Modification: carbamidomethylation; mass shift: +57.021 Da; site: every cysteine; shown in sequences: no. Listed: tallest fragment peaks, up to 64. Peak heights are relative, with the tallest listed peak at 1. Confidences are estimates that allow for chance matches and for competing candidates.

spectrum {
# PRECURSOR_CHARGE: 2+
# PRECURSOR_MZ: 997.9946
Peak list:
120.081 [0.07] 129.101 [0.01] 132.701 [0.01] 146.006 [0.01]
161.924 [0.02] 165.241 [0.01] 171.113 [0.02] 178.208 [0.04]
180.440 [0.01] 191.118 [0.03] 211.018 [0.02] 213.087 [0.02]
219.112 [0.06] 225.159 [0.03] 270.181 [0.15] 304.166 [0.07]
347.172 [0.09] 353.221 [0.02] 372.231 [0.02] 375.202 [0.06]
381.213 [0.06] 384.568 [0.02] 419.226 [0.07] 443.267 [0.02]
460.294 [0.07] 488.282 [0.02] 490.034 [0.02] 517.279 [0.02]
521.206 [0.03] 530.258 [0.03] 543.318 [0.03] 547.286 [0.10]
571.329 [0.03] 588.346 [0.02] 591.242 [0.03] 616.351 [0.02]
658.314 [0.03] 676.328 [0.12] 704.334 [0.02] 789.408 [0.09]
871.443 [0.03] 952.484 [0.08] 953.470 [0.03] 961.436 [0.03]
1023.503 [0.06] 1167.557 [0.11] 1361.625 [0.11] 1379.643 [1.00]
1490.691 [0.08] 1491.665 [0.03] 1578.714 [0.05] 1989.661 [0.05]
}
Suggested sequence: LGVFAQPDGSAYLEQGNTK
Assignment confidence: 0.99
Mass error: +0.1 ppm; Intensity explained: 81%; Source protein: Putative exosome complex component RRP41 (LOC113506358, A0A7E5WW03); Position in protein: 29-47; Protein's organism: Trichoplusia ni
Fragment assignments:
  419.226 y4
  547.286 y5
  676.328 y6
  789.408 y7
  952.484 y8
  1023.503 y9
  1167.557 y11
  1379.643 y13
  1578.714 y15
  171.113 b2
  270.181 b3
  488.282 b5
  616.351 b6
  129.101 y1-H2O
  530.258 y5-NH3
  658.314 y6-H2O
  1361.625 y13-H2O
  1490.691 y14-NH3
  460.294 a5
  191.118 internal FA-CO
  213.087 internal PD
  219.112 internal FA
  304.166 internal GVF
  347.172 internal FAQ
  375.202 internal GVFA
  591.242 internal PDGSAY
  120.081 imm(F)

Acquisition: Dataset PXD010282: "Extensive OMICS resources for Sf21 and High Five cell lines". The study's record names Spodoptera frugiperda and Trichoplusia ni. Recorded for this sample: strain: High Five; material: cells; extract: tryptic peptides, high pH reversed-phase prefractionated; method: MaxQuant Andromeda peak list, HCD FTMS. Proteins were cut into peptides with trypsin. Fragments with a clear isotope pattern were recalculated as singly charged ions.